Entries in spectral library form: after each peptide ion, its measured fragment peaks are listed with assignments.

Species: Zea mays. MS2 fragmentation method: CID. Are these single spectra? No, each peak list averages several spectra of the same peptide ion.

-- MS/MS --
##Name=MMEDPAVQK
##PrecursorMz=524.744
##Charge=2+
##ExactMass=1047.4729
ProductMz  RA         assignment
235.089    163        a2
257.156    62         y2-H2O
258.140    70         y2-NH3
263.082    74         b2
275.167    76         y2
374.234    114        y3
376.111    69         internal MED
392.124    61         b3
396.215    58         internal PAVQ
413.158    84         internal EDPA
445.268    56         y4
484.232    32
500.736    46
507.149    79         b4
511.245    37
512.229    106
542.321    956        y5
544.196    72
640.283    74
643.262    90
657.346    412        y6
675.240    57         b6
768.377    135        y7-H2O
771.323    47
774.303    56         b7
786.388    1000       y7
900.404    30         y8-NH3
917.427    628        y8
P(correct): 0.99

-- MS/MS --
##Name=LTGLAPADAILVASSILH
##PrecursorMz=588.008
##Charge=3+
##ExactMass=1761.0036
ProductMz  RA         assignment
269.155    175        y2
272.155    83         b3
284.119    165        internal PAD
341.176    65
343.189    127        internal TGLA
357.243    58         a4
359.184    67         internal ASSI
382.238    66         y3
385.237    56         b4
401.229    43         internal SSIL
428.278    83         a5
430.260    46
438.264    49         b5-H2O
440.243    175
454.258    49
456.274    182        b5
462.254    51
469.268    152        y4
472.268    76
511.278    93
538.288    51         y5-H2O
540.273    42
553.326    111        b6
556.299    509        y5
569.283    74
581.321    205        internal PADAIL
609.325    84         y6-H2O
624.361    73         b7
626.302    67
627.336    1000       y6
653.860    92         y13^2+
679.331    36
680.389    65
681.384    73
689.379    55         y14^2+
697.338    138
709.378    145
721.379    93         b8-H2O
726.403    853        y7
739.385    402        b8
782.423    136        a9
792.417    195        b9-H2O
810.424    778        b9
821.472    62         y8-H2O
839.485    682        y8
852.471    51
895.507    207        a10
905.495    127        b10-H2O
923.506    489        b10
952.570    80         y9
1036.591   102        b11
P(correct): 0.99

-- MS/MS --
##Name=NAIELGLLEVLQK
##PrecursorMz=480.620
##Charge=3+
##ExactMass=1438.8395
ProductMz  RA         assignment
215.135    45
258.140    129        y2-NH3
275.166    165        y2
299.168    177        b3
341.212    46         internal VLQ
388.248    288        y3
428.206    259        b4
467.217    125
468.204    95
470.258    94         internal EVLQ
485.227    161
487.318    469        y4
553.291    169
564.253    116
570.315    147        a6
580.300    93         b6-H2O
581.287    205        b6-NH3
598.309    528        b6
598.344    276        y5-H2O
600.327    92
616.357    1000       y5
655.357    43
683.400    90         a7
694.363    160        b7-NH3
711.394    146        b7
729.440    776        y6
899.544    147        y8
1012.619   92         y9
1141.665   40         y10
P(correct): 0.99

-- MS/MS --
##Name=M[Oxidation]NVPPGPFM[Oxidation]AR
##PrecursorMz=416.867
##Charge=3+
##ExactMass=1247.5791
ProductMz  RA         assignment
319.166    972        y5^2+
319.171    720
361.152    738        b3
361.158    972
458.211    787        b4
476.259    535        y4-CH4SO
500.285    539
532.290    426
540.241    405
540.256    619
540.261    534        y4
540.274    718
573.309    562        y5-CH4SO
573.321    387
573.337    402
584.287    387        a6
606.350    764
612.281    603        b6
612.298    390
637.303    624
637.308    550        y5
637.324    985
647.344    746
647.358    1000
647.378    678
662.393    662
694.321    532
694.335    763        y6
694.350    532
694.370    612
P(correct): 0.99